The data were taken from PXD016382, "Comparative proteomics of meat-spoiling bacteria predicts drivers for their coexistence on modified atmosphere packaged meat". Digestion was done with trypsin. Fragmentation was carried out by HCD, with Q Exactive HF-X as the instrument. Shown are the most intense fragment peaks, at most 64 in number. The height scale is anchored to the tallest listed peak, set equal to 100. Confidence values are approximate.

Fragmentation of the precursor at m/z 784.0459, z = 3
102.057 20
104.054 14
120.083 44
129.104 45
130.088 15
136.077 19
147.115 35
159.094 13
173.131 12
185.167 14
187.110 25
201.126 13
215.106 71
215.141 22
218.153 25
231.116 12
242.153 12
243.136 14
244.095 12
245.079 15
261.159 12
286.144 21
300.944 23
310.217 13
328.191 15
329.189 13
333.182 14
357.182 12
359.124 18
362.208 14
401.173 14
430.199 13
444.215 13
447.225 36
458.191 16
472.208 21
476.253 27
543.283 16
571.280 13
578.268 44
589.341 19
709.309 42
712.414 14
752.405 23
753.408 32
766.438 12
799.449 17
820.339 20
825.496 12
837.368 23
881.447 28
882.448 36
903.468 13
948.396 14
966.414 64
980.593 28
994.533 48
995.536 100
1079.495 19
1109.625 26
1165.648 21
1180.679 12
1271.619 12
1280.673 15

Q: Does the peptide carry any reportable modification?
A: No, there is none to report.

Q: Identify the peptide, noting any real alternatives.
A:
1. ITIQAAGGLSDDEIEQMMNDAK, secure, 99%

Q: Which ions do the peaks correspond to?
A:
mz,ion
966.414,y8
129.104,y1-H2O
578.268,y5
709.309,y6
447.225,y4
147.115,y1
218.153,y2
837.368,y7
215.141,b2
820.339,y7-NH3
102.057,Imm-E
1079.495,y9
130.088,y1-NH3
104.054,Imm-M
712.414,b8
948.396,y8-H2O
333.182,y3
310.217,b3-H2O
201.126,y2-NH3
430.199,y4-NH3
1271.619,b13
825.496,b9
Another precursor seems to contribute: VDADGILEYLNTNK, 2+, precursor 782.91. Ions: b2 215.106, y2 261.159, b3 286.144, y3 362.208, b4 401.173, b5 458.191, y4 476.253, b6 571.280, y5 589.341, y6 752.405, y7 881.447, y8 994.533